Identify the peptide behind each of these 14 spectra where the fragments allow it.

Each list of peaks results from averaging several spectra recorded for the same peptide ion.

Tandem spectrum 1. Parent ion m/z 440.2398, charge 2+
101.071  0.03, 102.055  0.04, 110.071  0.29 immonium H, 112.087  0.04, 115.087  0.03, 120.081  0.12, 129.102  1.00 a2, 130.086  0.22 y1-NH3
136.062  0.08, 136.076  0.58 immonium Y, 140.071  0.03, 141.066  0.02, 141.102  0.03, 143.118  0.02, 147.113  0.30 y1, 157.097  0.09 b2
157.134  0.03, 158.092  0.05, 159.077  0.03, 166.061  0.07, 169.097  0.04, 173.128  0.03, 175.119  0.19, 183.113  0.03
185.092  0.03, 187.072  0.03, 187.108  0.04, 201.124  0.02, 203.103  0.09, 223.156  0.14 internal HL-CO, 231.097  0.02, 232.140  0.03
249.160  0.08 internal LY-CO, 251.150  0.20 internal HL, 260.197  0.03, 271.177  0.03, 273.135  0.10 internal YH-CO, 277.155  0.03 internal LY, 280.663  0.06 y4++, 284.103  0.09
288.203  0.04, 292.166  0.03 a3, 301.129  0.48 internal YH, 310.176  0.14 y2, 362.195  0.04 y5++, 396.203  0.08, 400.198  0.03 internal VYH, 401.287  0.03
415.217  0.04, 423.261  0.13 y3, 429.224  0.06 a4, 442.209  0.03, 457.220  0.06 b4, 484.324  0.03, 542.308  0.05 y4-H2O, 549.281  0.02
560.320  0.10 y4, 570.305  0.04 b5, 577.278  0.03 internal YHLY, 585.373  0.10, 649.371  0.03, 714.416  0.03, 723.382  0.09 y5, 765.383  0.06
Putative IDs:
#1 GVYHLYK	0.99
Backbone bonds with an ion: 5 of 6
Taxon: Escherichia coli

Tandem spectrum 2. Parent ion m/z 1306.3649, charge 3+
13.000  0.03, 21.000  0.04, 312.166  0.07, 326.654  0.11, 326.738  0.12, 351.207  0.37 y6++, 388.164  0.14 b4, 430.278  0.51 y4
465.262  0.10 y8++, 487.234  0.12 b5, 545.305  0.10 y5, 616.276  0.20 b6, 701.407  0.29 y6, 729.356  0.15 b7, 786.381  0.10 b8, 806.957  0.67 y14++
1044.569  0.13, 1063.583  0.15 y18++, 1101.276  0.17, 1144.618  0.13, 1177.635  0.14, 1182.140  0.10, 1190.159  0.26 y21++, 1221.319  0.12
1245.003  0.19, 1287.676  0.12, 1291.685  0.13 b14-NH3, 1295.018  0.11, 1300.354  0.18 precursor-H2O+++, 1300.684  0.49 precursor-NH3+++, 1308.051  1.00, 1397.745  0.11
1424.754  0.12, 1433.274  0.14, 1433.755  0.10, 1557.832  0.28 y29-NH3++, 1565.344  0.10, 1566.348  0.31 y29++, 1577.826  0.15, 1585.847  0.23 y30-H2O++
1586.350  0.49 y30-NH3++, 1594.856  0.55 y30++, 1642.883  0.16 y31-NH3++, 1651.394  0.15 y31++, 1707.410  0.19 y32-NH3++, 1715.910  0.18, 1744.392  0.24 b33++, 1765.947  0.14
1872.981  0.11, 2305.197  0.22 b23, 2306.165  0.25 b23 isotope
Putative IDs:
#1 GQAMVEIGPGLAALTEPVGERLDQLTVIELDRDLAAR	0.90
Backbone bonds with an ion: 12 of 36
Taxon: Escherichia coli

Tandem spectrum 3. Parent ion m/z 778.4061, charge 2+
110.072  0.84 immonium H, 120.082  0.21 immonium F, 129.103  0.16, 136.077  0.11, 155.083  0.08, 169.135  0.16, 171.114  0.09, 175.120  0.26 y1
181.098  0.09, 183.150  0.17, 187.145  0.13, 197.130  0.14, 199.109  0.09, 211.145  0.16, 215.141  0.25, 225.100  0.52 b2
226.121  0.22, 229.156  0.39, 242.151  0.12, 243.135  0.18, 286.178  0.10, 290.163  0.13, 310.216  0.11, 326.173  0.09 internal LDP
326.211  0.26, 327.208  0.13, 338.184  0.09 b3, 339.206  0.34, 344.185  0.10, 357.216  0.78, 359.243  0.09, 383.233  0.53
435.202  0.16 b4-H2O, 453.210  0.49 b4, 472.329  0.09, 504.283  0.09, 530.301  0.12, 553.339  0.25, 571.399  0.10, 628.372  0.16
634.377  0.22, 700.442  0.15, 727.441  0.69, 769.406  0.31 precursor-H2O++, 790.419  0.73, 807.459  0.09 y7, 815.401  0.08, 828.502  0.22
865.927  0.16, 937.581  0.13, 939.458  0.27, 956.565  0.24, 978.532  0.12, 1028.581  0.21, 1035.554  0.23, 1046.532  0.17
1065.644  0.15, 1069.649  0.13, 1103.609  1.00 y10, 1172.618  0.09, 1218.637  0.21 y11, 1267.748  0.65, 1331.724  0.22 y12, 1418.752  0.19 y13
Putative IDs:
#1 HSLDPAQMALAFVR	0.90
Backbone bonds with an ion: 6 of 13

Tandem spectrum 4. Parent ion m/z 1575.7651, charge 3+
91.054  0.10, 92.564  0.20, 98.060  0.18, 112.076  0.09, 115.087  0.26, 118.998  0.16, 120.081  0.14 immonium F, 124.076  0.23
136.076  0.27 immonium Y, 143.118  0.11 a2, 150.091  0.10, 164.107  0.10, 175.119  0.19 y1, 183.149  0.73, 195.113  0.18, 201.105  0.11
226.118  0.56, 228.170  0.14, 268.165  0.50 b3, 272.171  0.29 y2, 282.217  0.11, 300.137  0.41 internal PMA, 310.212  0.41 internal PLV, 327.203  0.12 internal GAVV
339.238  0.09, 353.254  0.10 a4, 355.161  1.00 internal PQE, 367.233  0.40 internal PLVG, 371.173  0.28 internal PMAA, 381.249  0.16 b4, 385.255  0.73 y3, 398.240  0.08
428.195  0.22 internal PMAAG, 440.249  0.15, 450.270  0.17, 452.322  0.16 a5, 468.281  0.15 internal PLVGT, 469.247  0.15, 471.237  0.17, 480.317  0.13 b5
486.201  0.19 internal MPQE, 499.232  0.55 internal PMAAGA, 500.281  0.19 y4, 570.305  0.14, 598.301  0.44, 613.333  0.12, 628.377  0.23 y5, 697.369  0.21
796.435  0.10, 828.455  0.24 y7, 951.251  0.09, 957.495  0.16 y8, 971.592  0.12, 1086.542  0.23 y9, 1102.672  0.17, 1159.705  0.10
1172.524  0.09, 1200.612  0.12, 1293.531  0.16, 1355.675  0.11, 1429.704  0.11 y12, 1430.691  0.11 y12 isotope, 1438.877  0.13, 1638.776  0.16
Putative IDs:
#1 GIPLVGTYC(+57.02)TFMPQEIPMAAGAVVVSLCSTSDETIEEAEKDLPR	0.90
Backbone bonds with an ion: 12 of 43
Taxon: Escherichia coli

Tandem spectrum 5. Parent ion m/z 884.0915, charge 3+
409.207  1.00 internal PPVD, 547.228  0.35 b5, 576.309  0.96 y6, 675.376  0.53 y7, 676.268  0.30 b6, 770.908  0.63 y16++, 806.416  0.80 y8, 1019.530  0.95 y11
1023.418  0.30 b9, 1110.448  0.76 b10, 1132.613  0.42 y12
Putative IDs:
#1 GRMSDEPSYSPPVDIGGVMVGGTVSR	0.90
Backbone bonds with an ion: 9 of 25
Taxon: Escherichia coli

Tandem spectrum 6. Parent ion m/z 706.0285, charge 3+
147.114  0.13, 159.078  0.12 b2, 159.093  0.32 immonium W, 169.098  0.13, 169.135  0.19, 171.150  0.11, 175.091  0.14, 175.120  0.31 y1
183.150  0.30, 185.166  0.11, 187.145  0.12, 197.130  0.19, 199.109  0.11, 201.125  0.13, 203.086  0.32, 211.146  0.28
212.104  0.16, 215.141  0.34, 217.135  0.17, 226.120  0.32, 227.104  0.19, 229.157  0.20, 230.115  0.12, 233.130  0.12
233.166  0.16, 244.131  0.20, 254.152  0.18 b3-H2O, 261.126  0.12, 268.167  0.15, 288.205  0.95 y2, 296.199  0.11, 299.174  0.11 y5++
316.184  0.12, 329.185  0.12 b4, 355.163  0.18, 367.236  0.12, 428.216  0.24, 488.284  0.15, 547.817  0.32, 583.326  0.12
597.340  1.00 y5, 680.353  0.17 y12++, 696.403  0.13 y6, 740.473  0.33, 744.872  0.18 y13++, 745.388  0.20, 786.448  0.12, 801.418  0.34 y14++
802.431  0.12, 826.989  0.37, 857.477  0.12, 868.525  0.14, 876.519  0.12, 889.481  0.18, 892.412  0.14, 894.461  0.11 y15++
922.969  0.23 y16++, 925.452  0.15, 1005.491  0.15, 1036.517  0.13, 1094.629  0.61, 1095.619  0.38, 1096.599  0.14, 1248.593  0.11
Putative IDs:
#1 GTLGWIETGDFDKVPPDLR	0.99
Backbone bonds with an ion: 10 of 18
Taxon: Escherichia coli

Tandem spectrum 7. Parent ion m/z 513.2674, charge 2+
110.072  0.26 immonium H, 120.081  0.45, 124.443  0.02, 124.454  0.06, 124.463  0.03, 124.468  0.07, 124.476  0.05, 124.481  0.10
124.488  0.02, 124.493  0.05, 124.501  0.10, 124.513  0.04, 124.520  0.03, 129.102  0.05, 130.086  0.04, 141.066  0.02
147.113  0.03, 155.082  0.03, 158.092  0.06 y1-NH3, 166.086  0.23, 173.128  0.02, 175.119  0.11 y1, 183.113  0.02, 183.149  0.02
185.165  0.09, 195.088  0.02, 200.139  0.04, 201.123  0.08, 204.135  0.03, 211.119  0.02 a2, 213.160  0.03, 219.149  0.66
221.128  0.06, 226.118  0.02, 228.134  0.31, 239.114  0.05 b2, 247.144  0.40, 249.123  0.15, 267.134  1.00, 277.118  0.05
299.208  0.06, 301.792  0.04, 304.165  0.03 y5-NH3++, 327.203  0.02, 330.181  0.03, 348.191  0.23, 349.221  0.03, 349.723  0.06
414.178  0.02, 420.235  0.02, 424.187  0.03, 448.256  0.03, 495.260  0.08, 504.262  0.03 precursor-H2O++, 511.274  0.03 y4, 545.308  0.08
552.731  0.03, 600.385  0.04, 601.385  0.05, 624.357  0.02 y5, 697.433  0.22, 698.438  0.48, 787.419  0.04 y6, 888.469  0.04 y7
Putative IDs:
#1 HTYLHAQR	0.90
Backbone bonds with an ion: 5 of 7
Taxon: Escherichia coli

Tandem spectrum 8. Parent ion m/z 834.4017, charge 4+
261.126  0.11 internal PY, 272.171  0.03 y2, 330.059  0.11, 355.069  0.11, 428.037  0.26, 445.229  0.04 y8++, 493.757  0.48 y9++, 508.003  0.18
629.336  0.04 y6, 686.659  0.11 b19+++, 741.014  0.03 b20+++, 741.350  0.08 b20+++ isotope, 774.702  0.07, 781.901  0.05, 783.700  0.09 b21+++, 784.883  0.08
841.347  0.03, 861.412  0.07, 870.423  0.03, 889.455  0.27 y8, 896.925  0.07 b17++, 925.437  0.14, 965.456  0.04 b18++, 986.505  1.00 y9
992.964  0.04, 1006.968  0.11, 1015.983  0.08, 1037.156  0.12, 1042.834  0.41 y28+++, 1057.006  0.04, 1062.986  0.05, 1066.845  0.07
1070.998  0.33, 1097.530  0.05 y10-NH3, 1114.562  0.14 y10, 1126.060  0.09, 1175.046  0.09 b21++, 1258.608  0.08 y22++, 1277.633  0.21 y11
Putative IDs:
#1 HAPANAQEHEAARPSPQHQYQPPYASAQPR	0.90
Backbone bonds with an ion: 10 of 29
Taxon: Escherichia coli

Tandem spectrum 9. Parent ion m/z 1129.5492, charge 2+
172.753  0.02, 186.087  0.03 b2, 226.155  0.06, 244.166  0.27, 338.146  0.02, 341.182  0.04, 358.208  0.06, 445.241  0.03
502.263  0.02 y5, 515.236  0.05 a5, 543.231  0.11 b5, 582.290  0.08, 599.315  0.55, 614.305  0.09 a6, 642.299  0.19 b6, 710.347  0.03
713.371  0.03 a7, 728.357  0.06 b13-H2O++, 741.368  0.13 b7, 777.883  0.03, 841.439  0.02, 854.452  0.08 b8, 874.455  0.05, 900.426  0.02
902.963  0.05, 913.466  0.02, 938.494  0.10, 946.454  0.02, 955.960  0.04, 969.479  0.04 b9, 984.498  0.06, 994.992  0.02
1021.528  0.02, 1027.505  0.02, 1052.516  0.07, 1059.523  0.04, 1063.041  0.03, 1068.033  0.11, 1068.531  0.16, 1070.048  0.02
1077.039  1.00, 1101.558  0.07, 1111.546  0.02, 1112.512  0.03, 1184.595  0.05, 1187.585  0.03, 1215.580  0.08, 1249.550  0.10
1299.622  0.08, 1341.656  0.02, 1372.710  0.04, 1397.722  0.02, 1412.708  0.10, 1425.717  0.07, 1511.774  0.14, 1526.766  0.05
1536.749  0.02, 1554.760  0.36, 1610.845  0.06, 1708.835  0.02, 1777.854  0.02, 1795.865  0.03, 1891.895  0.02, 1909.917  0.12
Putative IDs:
#1 GQYGHVVIDMYPLEPGSNPKG	0.80
#2 GQYGHVVIDMYPLEGPSNPKG	0.05
The peaks leave doubt about the order of one residue pair.

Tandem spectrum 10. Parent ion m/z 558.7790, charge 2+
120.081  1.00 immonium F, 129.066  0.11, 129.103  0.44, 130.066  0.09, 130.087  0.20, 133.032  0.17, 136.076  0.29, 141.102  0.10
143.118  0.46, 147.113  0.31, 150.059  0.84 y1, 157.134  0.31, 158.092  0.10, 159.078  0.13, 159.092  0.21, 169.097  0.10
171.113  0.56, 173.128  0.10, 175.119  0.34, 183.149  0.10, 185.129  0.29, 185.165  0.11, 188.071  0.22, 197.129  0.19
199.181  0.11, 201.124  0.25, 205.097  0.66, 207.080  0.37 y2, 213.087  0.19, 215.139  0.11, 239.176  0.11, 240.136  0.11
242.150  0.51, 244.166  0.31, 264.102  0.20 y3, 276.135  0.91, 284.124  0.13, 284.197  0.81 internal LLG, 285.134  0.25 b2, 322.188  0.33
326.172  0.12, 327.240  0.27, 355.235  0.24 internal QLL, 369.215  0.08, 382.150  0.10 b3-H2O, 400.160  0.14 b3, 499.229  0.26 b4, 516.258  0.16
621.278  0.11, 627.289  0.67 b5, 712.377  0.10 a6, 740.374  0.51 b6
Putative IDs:
#1 HFDVQLLGGM	0.99
Backbone bonds with an ion: 8 of 9
Taxon: Escherichia coli

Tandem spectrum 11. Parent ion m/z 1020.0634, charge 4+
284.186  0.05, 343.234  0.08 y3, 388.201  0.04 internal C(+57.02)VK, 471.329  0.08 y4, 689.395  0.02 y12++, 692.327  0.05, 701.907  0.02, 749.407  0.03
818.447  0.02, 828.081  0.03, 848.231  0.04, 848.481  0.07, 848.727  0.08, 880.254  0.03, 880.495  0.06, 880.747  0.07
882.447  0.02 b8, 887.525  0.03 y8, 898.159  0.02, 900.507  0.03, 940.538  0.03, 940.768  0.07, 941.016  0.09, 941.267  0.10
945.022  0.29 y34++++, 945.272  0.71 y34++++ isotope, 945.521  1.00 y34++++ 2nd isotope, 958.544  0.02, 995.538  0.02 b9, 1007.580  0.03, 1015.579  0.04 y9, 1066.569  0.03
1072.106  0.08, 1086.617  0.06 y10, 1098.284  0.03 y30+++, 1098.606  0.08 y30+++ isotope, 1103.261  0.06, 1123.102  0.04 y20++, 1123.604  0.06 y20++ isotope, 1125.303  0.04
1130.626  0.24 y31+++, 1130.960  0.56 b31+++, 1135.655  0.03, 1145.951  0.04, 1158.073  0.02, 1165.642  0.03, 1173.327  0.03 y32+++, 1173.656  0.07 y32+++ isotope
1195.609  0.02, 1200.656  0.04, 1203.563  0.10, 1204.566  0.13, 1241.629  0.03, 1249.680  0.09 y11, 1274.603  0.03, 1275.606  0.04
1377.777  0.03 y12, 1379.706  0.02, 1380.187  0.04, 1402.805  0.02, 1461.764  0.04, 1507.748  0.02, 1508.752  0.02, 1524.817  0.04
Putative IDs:
#1 GSRC(+57.02)VKPPIVIGDISRPAPITVEWAKYAQSLTDKPVK	0.90
Backbone bonds with an ion: 15 of 36
Taxon: Escherichia coli

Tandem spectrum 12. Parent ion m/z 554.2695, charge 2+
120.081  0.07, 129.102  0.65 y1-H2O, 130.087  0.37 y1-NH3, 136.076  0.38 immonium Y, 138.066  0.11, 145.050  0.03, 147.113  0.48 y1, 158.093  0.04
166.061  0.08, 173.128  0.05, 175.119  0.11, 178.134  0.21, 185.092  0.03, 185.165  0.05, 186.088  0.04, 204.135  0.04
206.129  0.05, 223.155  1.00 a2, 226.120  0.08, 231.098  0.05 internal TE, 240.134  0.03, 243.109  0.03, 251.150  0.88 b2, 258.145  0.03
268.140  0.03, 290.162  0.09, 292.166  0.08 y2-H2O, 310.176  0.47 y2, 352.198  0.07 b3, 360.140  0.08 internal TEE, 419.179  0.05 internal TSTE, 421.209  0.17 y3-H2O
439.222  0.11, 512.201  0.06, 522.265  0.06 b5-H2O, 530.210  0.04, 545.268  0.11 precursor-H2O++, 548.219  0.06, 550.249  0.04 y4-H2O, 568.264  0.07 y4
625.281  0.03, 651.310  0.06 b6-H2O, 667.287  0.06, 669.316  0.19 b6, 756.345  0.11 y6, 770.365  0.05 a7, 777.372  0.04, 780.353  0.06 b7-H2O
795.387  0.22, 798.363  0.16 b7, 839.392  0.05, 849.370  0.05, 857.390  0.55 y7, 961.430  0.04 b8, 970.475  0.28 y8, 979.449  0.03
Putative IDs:
#1 HLTSTEEYK	0.99
Backbone bonds with an ion: 7 of 8

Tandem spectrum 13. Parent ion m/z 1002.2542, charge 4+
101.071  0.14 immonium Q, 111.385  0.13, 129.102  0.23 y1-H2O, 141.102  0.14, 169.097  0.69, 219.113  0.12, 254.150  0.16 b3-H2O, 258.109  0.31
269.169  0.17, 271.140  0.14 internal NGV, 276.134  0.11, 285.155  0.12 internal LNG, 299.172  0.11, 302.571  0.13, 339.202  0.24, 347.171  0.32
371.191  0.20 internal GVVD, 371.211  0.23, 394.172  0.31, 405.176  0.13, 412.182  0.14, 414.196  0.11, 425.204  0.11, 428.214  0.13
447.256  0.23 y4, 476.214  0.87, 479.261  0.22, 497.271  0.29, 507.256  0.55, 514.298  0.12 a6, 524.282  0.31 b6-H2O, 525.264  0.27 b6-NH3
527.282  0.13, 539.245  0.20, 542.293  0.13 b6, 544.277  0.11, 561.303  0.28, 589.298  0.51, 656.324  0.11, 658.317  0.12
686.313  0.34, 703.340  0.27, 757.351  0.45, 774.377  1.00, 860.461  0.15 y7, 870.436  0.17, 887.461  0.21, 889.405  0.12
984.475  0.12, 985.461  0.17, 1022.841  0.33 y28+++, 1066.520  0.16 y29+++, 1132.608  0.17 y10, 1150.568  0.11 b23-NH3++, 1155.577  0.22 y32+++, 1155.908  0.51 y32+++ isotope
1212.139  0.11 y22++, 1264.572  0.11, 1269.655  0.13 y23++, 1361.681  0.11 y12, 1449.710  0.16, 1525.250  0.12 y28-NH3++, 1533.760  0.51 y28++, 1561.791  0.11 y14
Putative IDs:
#1 GTLNGVPAVMPGMWGDHLGVVDLQLSNDSGKWQVTQAK	0.90
Backbone bonds with an ion: 10 of 37
Taxon: Escherichia coli

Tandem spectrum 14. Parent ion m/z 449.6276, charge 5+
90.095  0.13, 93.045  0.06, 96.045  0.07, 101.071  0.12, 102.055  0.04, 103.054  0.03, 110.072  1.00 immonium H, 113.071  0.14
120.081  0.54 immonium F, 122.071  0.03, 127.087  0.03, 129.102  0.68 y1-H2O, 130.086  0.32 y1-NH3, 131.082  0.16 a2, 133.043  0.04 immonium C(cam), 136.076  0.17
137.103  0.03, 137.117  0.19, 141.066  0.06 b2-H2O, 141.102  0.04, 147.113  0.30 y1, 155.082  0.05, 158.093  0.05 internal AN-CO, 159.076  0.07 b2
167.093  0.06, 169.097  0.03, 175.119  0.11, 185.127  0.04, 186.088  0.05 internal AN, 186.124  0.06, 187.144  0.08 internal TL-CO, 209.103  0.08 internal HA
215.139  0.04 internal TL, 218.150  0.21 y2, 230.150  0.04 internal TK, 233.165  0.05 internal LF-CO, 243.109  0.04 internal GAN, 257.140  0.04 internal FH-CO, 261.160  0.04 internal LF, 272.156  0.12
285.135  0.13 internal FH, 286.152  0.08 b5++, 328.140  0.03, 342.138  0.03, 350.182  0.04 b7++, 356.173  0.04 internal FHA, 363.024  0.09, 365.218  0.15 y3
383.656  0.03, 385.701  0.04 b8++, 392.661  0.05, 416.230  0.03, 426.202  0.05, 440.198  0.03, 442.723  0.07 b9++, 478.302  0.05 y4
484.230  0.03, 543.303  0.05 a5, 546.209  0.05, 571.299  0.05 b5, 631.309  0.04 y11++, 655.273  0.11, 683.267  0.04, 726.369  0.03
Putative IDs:
#1 GTKFHAGANVGC(+57.02)GRDHTLFAK	0.99
Backbone bonds with an ion: 10 of 20
Taxon: Escherichia coli

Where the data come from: The sample was taken from Escherichia coli. Peptide fragmentation: HCD.